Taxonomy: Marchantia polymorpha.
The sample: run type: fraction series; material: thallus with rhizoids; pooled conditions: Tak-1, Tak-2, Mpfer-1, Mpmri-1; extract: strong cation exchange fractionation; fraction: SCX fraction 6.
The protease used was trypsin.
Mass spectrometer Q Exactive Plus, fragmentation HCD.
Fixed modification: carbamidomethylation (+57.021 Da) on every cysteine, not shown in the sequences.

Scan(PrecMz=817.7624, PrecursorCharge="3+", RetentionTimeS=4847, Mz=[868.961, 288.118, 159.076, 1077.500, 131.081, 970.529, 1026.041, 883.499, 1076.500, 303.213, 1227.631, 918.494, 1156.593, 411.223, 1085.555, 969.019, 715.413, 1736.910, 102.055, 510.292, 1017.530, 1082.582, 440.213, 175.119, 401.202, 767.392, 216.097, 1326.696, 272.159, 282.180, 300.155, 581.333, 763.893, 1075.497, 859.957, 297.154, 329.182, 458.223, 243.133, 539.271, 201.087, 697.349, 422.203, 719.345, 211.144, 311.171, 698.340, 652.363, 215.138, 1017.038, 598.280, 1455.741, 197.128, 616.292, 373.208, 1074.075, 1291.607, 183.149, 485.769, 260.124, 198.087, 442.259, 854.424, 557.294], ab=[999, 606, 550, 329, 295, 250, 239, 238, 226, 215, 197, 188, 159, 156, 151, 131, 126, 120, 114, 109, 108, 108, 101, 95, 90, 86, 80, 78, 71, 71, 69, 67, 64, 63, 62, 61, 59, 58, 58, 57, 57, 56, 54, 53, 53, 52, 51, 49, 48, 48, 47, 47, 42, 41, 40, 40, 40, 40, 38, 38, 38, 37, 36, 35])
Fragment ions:
| m/z | ion |
|---|---|
| 868.96 | y17(2+) |
| 288.12 | b3 |
| 159.08 | b2 |
| 131.08 | a2 |
| 970.53 | y9 |
| 1026.04 | y20(2+) |
| 883.50 | y8 |
| 303.21 | y2 |
| 1227.63 | y12 |
| 918.49 | y18(2+) |
| 1156.59 | y11 |
| 411.22 | int. PLAE |
| 1085.56 | y10 |
| 969.02 | y19(2+) |
| 715.41 | y6 |
| 1736.91 | y17 |
| 102.06 | immonium E |
| 510.29 | int. PLAEV |
| 1017.53 | y20-17(2+) |
| 1082.58 | y21(2+) |
| 175.12 | y1 |
| 401.20 | b4 |
| 216.10 | int. NT |
| 1326.70 | y13 |
| 282.18 | int. PLA |
| 300.16 | int. AEV |
| 763.89 | y15(2+) |
| 859.96 | y17-18(2+) |
| 329.18 | int. LNT |
| 458.22 | int. ELNT |
| 243.13 | int. EL |
| 201.09 | int. AE |
| 697.35 | b7-18 |
| 211.14 | int. PL |
| 311.17 | int. LNT-18 |
| 698.34 | b7-17 |
| 215.14 | int. EL-28 |
| 1017.04 | y20-18(2+) |
| 598.28 | b6-18 |
| 1455.74 | y14 |
| 197.13 | int. VP |
| 616.29 | b6 |
| 373.21 | a4 |
| 1074.08 | y21-17(2+) |
| 183.15 | int. PL-28 |
| 485.77 | y9(2+) |
| 260.12 | a3 |
| 198.09 | int. NT-18 |
Peptide: SAELNTVPLAEVAADSPAPISDKR
Match confidence: 99%
Other contenders: none close
Chemical formula: C105H175N29O38; Monoisotopic mass: 2450.2653 Da; Error: +0.0 ppm; Intensity explained: 83%; Measured neutral mass: 2450.265 Da; Cleavage: one end was not made by the enzyme; Order taken from the database: S1-A2, P8-L9, P17-A18, P19-D22